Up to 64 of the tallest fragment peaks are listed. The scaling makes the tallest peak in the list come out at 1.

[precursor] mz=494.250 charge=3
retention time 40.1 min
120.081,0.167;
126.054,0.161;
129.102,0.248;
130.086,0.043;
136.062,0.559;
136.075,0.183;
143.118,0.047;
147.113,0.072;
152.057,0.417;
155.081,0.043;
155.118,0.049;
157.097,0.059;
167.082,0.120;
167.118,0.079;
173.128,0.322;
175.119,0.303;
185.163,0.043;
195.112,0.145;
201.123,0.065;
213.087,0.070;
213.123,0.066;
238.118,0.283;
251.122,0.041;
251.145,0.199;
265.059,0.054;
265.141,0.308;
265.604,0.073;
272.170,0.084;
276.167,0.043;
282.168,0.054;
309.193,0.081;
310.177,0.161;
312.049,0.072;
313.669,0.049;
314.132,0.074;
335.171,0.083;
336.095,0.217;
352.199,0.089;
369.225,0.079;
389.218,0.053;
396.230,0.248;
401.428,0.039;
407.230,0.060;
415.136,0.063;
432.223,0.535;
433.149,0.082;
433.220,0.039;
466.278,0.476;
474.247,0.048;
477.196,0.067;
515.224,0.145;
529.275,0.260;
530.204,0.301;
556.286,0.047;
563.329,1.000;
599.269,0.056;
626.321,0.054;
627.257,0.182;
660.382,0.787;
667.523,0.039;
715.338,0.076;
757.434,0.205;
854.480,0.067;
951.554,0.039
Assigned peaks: 167.082 is b2-H3PO4; 167.118 is int(PP-CO); 175.119 is y1; 195.112 is int(PP); 238.118 is b3-H3PO4; 265.059 is b2; 272.170 is y2; 282.168 is y5^2+; 335.171 is b4-H3PO4; 336.095 is b3; 352.199 is y3-NH3; 369.225 is y3; 389.218 is int(PPPP); 415.136 is b4-H2O; 432.223 is b5-H3PO4; 433.149 is b4; 466.278 is y4; 529.275 is b6-H3PO4; 530.204 is b5; 563.329 is y5; 626.321 is b7-H3PO4; 627.257 is b6; 660.382 is y6; 757.434 is y7; 854.480 is y8; 951.554 is y9
Best hit: S(+79.97)PAPPPPPPPPPPR
Confidence: 99%
Modifications: phosphorylation on S1
Explained intensity: 55%
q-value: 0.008
From protein: Serine/arginine repetitive matrix protein 1 (Srrm1, Q52KI8)
Organism: Mus musculus
Observed mass: 1479.728 Da
Residues whose order the peaks leave open: S1-P2

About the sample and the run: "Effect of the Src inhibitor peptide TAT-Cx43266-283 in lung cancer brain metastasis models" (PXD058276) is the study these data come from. Sampled organism(s): Mus musculus. Recorded for this sample: extract: phosphopeptides (titanium dioxide enrichment). Digestion: trypsin. Mass spectrometer: Q Exactive.